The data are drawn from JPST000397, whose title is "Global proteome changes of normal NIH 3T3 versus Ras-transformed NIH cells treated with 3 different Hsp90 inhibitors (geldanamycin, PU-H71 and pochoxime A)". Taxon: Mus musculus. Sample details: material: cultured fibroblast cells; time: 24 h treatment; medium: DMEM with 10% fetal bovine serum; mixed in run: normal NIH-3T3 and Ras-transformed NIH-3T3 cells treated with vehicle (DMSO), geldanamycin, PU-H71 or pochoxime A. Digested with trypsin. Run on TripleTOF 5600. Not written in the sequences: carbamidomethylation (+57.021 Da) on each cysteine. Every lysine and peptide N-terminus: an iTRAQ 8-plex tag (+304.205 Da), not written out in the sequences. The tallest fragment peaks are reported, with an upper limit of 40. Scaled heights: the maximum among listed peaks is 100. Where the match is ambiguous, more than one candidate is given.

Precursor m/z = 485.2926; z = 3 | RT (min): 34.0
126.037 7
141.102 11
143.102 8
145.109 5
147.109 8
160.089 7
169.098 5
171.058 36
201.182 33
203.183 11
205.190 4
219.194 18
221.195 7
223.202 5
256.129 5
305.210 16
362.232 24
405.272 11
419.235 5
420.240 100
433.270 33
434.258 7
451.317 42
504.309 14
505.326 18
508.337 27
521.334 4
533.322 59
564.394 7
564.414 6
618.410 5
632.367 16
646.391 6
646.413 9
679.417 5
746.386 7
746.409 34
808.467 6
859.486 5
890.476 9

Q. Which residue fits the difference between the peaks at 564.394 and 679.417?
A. A gap of 115.023 fits aspartate (D), residue mass 115.027.

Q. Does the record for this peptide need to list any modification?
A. No, none.

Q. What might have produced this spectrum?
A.
* DLIEDLK | 0.99

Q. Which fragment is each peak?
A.
mz,ion
305.210,cleaved tag
420.240,b1
451.317,y1
505.326,a2
533.322,b2
564.394,y2
618.410,a3
646.413,b3
679.417,y3
808.467,y4
890.476,b5

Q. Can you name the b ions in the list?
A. b1, b2, b3 and b5.